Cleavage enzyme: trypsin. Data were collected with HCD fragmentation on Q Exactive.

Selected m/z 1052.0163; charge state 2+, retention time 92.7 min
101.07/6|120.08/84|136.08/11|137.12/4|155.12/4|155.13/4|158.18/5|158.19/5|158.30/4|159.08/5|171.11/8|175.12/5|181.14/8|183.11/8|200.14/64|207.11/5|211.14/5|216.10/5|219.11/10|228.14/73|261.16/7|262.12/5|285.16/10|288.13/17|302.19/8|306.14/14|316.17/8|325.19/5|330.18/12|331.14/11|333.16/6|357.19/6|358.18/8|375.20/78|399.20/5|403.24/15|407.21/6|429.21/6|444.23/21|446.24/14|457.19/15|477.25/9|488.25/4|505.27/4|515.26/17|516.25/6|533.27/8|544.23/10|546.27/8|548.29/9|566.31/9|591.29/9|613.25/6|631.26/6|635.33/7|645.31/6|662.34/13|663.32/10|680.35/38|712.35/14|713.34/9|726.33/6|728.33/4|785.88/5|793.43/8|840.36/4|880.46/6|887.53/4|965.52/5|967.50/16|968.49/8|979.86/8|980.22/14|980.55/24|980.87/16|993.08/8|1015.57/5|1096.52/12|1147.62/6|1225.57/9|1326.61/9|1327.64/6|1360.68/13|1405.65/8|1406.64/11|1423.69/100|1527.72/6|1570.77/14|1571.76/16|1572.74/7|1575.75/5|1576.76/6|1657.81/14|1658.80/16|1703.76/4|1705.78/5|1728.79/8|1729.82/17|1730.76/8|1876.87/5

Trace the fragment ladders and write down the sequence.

Precursor m/z = 1052.0163, charge = 2+, neutral mass = 2102.018 Da.

y series, C-terminal end first, starting from the mass of water plus a proton (19.018):
y1 155.13: +136.11 = K(+8.01)
y2 302.19: +147.06 = F
y3 403.24: +101.05 = T
y4 566.31: +163.07 = Y
y6 793.43: +227.12 = possibly A + R, or L/I + N, or Q + V
y7 880.46: +87.03 = S
y8 967.50: +87.04 = S
y10 1225.57: +258.07 = tentatively E + E
y11 1326.61: +101.04 = T
y? 1728.79: +402.18 = a gap of unknown composition
Spacing between the final y ion and MH+: 374.24 = a gap of unknown composition

Starting from a proton (1.007), the b series reads from the N-terminus:
b2 228.14: +227.13 = possibly A + R, or L/I + N, or Q + V
b3 375.20: +147.06 = F
b4 446.24: +71.04 = A
b5 533.27: +87.03 = S
b6 680.35: +147.08 = F
b? 1423.69: +743.34 = a gap of unknown composition

Between the cleavages of b 680.35 and y 1326.61, by the precursor mass: 97.07 = P
Between the cleavages of b 1423.69 and y 793.43, by the precursor mass: 113.09 = L/I
Between the cleavages of b 1423.69 and y 566.31, by the precursor mass: 114.03 = N

That gives (227.13 Da)FASFPT(258.07 Da)SSLNYTFK[+8.0142]; these steps do not settle the rest. L = Leu or Ile.

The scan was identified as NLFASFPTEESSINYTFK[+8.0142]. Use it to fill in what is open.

The gap of 227.13 is NL, calculated 227.127.
The gap of 258.07 is EE, calculated 258.085.
Its calculated mass is 2102.009 Da, and the precursor gives 2102.018.

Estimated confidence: confident, 99%
Marked peaks: F immonium at 120.08 | Y immonium at 136.08 | y1-H2O at 137.12 | y1 at 155.13 | int. AS at 159.08 | a2 at 200.14 | int. FA at 219.11 | b2 at 228.14 | int. LF at 261.16 | int. FAS-H2O at 288.13 | y2 at 302.19 | int. FAS at 306.14 | b3-H2O at 357.19 | b3-NH3 at 358.18 | b3 at 375.20 | y3 at 403.24 | b4-NH3 at 429.21 | b4 at 446.24 | int. PTEE at 457.19 | b5-H2O at 515.26 | b5-NH3 at 516.25 | b5 at 533.27 | int. PTEES at 544.23 | y4-H2O at 548.29 | y4 at 566.31 | int. PTEESS at 631.26 | b6-H2O at 662.34 | b6-NH3 at 663.32 | b6 at 680.35 | y12++ at 712.35 | y13++ at 785.88 | y6 at 793.43 | y7 at 880.46 | y8 at 967.50 | y9 at 1096.52 | y10 at 1225.57 | y11 at 1326.61 | b13-H2O at 1405.65 | b13-NH3 at 1406.64 | b13 at 1423.69 | y13 at 1570.77 | y13 isotope at 1571.76 | y14 at 1657.81 | y14 isotope at 1658.80 | y15 at 1728.79